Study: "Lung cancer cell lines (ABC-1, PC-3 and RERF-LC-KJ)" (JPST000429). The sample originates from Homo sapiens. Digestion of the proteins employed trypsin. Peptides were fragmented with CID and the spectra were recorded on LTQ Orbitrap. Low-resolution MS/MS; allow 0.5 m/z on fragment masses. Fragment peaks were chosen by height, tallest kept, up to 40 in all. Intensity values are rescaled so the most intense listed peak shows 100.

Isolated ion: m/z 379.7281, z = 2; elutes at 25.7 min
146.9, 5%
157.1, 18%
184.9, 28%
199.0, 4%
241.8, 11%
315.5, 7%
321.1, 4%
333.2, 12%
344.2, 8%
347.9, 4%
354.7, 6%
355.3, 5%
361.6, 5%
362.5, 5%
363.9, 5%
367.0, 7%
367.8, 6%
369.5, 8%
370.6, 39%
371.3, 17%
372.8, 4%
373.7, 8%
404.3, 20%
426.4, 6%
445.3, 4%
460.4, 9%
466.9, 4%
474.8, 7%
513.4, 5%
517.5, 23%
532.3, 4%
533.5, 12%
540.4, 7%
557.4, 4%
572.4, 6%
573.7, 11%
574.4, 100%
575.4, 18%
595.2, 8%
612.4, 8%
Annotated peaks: 333.2 y3+ +ADK, 404.3 y4+ +A, 517.5 y5+ +L, 574.4 y6+ +G, 355.3 b4+, 426.4 b5+ +A, 612.4 b7+ +AD, 557.4 y6-NH3+, 157.1 a2+, 370.6 prec-H2O++, 575.4 y6+ M+1
Shortlist:
* LAGLAADK | 80%
* LAGLEQK | 15%
More than one peptide fits the precursor and some of the fragments.
Measured neutral mass: 757.442 Da